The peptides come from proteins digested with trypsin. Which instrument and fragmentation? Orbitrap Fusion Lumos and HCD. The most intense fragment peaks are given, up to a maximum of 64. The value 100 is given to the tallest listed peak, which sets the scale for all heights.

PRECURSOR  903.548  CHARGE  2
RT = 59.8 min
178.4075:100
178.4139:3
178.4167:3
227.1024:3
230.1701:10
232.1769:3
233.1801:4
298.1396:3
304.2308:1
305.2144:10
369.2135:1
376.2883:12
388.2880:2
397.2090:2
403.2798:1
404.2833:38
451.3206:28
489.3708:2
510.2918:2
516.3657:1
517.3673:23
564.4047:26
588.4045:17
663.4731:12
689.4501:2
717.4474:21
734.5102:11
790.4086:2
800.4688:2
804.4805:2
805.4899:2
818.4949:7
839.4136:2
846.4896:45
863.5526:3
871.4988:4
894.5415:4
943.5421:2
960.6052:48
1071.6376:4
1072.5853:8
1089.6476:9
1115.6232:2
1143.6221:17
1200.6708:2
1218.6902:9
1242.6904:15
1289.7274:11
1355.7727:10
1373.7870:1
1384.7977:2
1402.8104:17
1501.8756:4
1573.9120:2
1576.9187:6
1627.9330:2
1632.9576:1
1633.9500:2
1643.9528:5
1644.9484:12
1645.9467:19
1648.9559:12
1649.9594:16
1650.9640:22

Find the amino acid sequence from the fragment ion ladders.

The uncharged mass of the precursor at m/z 903.548 (2+) is 1805.081 Da.

Reading from the C-terminal end, the y series starts at water plus a proton (19.018):
y1 451.3206: +432.3028 = K(+304.21)
y2 564.4047: +113.0841 = L/I
y3 663.4731: +99.0684 = V
y4 734.5102: +71.0371 = A
y5 863.5526: +129.0424 = E
y6 960.6052: +97.0526 = P
y7 1089.6476: +129.0424 = E
y8 1218.6902: +129.0426 = E
y9 1289.7274: +71.0372 = A
y10 1402.8104: +113.0830 = L/I
From the final y ion to the whole peptide (MH+): 403.28 = V with the terminal +304.21

Start at 1.007 (a proton) and follow the b series from the N-terminus:
b1 404.2833: +403.2760 = V with the terminal +304.21
b2 517.3673: +113.0840 = L/I
b3 588.4045: +71.0372 = A
b4 717.4474: +129.0429 = E
b5 846.4896: +129.0422 = E
b6 943.5421: +97.0525 = P
b7 1072.5853: +129.0432 = E
b8 1143.6221: +71.0368 = A
b9 1242.6904: +99.0683 = V
b10 1355.7727: +113.0823 = L/I
From the last b ion up to MH+ less water: 432.31 = K(+304.21)

matched_peptide = [TMTpro]-VLAEEPEAVLK[TMTpro]; calculated_mass = 1805.080 Da. Note that the steps do not separate L from I.

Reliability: almost certain
Fragment annotation:
ion	m/z
y6	960.6052
b5	846.4896
b1	404.2833
y1	451.3206
y2	564.4047
b2	517.3673
b4	717.4474
y10	1402.8104
b3	588.4045
b8	1143.6221
b9	1242.6904
y3	663.4731
a1	376.2883
y9	1289.7274
y4	734.5102
cleaved tag	305.2144
b10	1355.7727
y7	1089.6476
y8	1218.6902
b7	1072.5853
a5	818.4949
parent-H2O^2	894.5415
y7-H2O	1071.6376
internal-EP	227.1024
internal-PEA	298.1396
y5	863.5526
internal-PEAV	397.2090
a4	689.4501
internal-PEAVL	510.2918
a8	1115.6232
b6	943.5421
y8-H2O	1200.6708
y10-H2O	1384.7977
a2	489.3708